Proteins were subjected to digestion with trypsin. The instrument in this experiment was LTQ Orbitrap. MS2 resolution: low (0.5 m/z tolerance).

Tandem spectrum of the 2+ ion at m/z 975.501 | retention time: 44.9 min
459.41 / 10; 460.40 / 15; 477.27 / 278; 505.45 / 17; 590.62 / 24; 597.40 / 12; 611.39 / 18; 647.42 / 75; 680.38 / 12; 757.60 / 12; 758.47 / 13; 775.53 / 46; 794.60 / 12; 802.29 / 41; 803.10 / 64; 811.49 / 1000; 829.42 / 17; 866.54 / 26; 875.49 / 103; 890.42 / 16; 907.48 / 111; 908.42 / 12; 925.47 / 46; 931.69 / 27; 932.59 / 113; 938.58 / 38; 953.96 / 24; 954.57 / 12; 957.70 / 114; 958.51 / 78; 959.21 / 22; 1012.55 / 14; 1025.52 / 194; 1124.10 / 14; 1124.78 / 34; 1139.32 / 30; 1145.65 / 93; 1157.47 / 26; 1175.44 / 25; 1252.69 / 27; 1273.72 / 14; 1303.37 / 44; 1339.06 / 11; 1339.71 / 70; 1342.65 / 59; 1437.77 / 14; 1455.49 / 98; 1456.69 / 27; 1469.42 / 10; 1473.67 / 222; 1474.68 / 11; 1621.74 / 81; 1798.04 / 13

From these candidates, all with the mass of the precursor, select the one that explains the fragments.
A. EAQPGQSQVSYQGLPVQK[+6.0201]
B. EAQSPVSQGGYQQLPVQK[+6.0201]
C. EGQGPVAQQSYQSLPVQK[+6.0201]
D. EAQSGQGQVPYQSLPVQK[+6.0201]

Option A: EAQPGQSQVSYQGLPVQK[+6.0201]. Number of matched b and y ions: 19 for A, 10 for B, 6 for C and 9 for D.

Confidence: 0.99
Interpreted peaks:
477.27	y4
647.42	y6
775.53	y7
811.49	y15²⁺
866.54	y16-H2O²⁺
875.49	y16²⁺
907.48	b9-H2O
925.47	b9
938.58	y8
1012.55	b10
1025.52	y9
1124.78	y10
1157.47	b11-H2O
1175.44	b11
1252.69	y11
1339.71	y12
1342.65	b13-H2O
1473.67	b14
1474.68	b14 13C
1621.74	y15